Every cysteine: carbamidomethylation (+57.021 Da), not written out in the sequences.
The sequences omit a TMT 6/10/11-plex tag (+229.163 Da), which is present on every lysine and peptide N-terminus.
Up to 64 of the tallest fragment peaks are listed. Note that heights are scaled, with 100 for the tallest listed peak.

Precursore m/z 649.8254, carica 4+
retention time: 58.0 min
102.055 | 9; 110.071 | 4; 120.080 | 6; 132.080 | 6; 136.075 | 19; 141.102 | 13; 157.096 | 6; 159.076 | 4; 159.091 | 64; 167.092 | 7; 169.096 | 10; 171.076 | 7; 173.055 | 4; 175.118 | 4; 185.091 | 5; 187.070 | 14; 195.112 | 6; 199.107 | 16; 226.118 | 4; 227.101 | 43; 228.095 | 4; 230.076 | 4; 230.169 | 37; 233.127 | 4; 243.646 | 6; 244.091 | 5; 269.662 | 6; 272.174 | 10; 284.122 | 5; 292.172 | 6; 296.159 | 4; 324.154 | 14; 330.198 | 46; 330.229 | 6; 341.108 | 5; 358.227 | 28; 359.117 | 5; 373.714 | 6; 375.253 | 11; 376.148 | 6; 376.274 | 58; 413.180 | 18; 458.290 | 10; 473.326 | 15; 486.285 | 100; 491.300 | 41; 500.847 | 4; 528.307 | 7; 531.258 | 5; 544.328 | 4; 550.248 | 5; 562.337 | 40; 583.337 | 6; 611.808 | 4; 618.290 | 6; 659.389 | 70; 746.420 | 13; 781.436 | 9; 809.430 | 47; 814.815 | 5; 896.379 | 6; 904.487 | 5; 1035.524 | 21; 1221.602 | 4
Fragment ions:
376.27  y1
491.30  y2
562.34  y3
659.39  y4
330.20  y4 2+
746.42  y5
373.71  y5 2+
904.49  y7
358.23  b1
486.29  b2
583.34  b3
809.43  b5
1035.52  b7
1221.60  b8
544.33  y3-H2O
330.23  a1
458.29  a2
781.44  a5
141.10  int(PA-CO)
157.10  int(SP-CO)
159.08  int(GT)
169.10  int(PA)
173.06  int(GD)
185.09  int(SP)
187.07  int(GE)
195.11  int(PP)
199.11  int(PE-CO)
226.12  int(QP)
227.10  int(PE)
230.08  int(GDG)
244.09  int(GEG)
284.12  int(PAD)
324.15  int(PPE)
359.12  int(GDGE)
413.18  int(PEW)
550.25  int(PPEPE)
102.06  imm(E)
159.09  imm(W)
230.17  cleaved tag
Ranking: {"QQPPEPEWIGDGEGTSPADK": "99%"}
Mass error: -5.1 ppm; Matched intensity: 83%; Cleavages seen: 12 of 19; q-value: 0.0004; Source protein: ATP-binding cassette sub-family F member 1 (Abcf1, Q6P542); Position in protein: 7-26; Precursor neutral mass: 2595.272 Da; Order taken from the database: P4-E5, P6-E7, I9-E13, G14-T15

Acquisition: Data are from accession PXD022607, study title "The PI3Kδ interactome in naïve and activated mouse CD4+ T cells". Organism: Mus musculus. Recorded for this sample: material: CD4+ T cell blasts; extract: streptavidin affinity purification; mixed: p110δ-AviTag vs control pull-down, unstimulated vs TCR-stimulated. For digestion, trypsin was used. MS/MS on Q Exactive Plus, fragmentation by HCD.